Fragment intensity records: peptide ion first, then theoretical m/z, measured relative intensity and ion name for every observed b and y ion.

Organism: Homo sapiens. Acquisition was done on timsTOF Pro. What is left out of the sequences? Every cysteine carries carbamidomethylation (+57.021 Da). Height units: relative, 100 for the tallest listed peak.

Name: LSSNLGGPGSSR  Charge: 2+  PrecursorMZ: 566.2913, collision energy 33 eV
402.198 52 b4
560.279 57 y6
617.300 63 y7
730.384 50 y8
844.427 31 y9
931.459 100 y10
1018.491 33 y11

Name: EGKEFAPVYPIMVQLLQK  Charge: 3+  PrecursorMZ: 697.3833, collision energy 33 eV
444.209 50 b4
501.340 62 y4
535.326 84 y9²⁺
559.779 88 b10²⁺
616.857 100 y10²⁺
629.398 77 y5
662.314 72 b6
728.466 69 y6
858.436 50 b8
859.507 52 y7
972.591 48 y8
1021.499 52 b9
1069.644 50 y9

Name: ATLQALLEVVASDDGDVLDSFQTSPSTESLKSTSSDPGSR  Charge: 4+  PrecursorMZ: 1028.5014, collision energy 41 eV
416.225 95 y4
511.249 76 y10²⁺
711.440 41 b7
769.868 81 y15²⁺
840.483 28 b8
861.911 82 y17²⁺
912.435 100 y18²⁺
939.551 58 b9
976.464 61 y19²⁺
1038.619 50 b10
1093.514 80 y21²⁺
1109.656 28 b11
1207.570 97 y23²⁺

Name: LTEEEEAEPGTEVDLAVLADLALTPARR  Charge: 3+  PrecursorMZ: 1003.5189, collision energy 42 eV
473.224 96 b4
598.859 97 y11²⁺
731.309 71 b6
802.346 96 b7
931.389 50 b8
962.547 51 y18²⁺
1012.590 64 y9
1039.584 72 y20²⁺
1104.105 44 y21²⁺
1204.145 100 y23²⁺

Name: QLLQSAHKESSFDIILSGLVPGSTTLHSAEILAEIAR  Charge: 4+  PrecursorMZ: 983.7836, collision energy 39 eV
488.283 54 y4
518.283 100 b9²⁺
559.320 50 y5
605.315 27 b11²⁺
605.333 78 y11²⁺
672.404 38 y6
678.849 18 b12²⁺
736.362 62 b13²⁺
785.488 40 y7
792.904 81 b14²⁺
849.446 77 b15²⁺
883.476 59 y17²⁺
905.989 69 b16²⁺
933.010 40 y18²⁺
949.505 72 b17²⁺
989.552 83 y19²⁺
1018.063 96 y20²⁺
1034.557 63 b19²⁺
1061.579 54 y21²⁺
1084.092 59 b20²⁺
1118.121 73 y22²⁺
1174.663 78 y23²⁺
1231.205 61 y24²⁺
1574.320 7 b30²⁺

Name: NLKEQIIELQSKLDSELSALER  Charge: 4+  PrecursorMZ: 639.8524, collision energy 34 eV
488.283 33 y4
575.315 100 y5
613.330 41 b5
630.843 39 y11²⁺
688.399 37 y6
726.414 38 b6
794.931 34 y14²⁺
839.499 30 b7
859.452 24 y15²⁺
870.481 51 b15²⁺
904.473 16 y8
915.994 26 y16²⁺
935.002 50 b16²⁺
968.541 30 b8
1019.500 30 y9
1132.584 26 y10

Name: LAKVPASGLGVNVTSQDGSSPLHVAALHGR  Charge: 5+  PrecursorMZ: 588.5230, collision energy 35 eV
412.292 63 b4
497.308 8 b11²⁺
553.320 38 y5
554.330 42 b12²⁺
624.358 100 y6
708.871 98 y14²⁺
723.426 63 y7
724.435 28 b8
860.485 35 y8
894.541 24 b10
916.474 23 y18²⁺
1070.622 48 y10
1157.654 34 y11

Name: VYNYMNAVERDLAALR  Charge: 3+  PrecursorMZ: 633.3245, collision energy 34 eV
377.182 86 b3
543.361 82 y5
614.344 100 y11²⁺
620.793 9 b10²⁺
679.864 94 y12²⁺
761.396 70 y13²⁺
818.417 99 y14²⁺
899.949 83 y15²⁺

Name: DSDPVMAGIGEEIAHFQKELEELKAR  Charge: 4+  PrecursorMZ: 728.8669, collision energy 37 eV
318.093 69 b3
374.251 96 y3
487.335 68 y4
514.214 69 b5
645.255 41 b6
716.292 56 b7
745.420 33 y6
764.418 55 y12²⁺
858.504 23 y7
899.409 55 b17²⁺
920.999 72 y15²⁺
1014.031 50 y17²⁺
1099.084 52 y19²⁺
1134.603 50 y20²⁺
1200.123 100 y21²⁺
1243.700 32 y10

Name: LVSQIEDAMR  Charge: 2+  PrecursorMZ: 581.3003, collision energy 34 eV
300.192 93 b3
377.197 69 y3
428.250 81 b4
621.266 93 y5
670.377 62 b6
734.350 51 y6
862.409 17 y7
949.441 100 y8
1048.509 33 y9

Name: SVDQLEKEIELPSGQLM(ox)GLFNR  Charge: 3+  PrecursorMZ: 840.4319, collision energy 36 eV
430.193 84 b4
433.731 55 y7²⁺
436.230 68 y3
526.271 31 y9²⁺
543.277 58 b5
586.296 67 b10²⁺
606.336 26 y5
618.314 97 y11²⁺
642.838 100 b11²⁺
674.856 55 y12²⁺
691.364 75 b12²⁺
753.371 98 y6
800.415 63 b7
866.455 42 y7
883.962 42 b16²⁺
929.457 18 b8
985.991 31 b18²⁺
1042.533 48 b19²⁺
1042.542 53 b9
1045.551 40 y18²⁺
1051.535 34 y9
1109.580 67 y19²⁺
1138.567 54 y10
1171.584 51 b10
1235.620 25 y11
1284.668 24 b11
1348.704 39 y12

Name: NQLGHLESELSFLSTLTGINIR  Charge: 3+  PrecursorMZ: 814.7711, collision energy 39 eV
243.109 68 b2
504.741 47 b9²⁺
550.273 42 b5
561.283 54 b10²⁺
572.352 65 y5
604.799 73 b11²⁺
663.357 51 b6
673.399 60 y6
678.333 37 b12²⁺
734.875 37 b13²⁺
786.483 80 y7
792.400 5 b7
879.432 33 b8
887.531 100 y8
935.981 46 b17²⁺
974.563 75 y9
1008.474 41 b9
1087.647 63 y10
1121.559 19 b10
1208.591 17 b11
1234.715 40 y11
1355.659 27 b12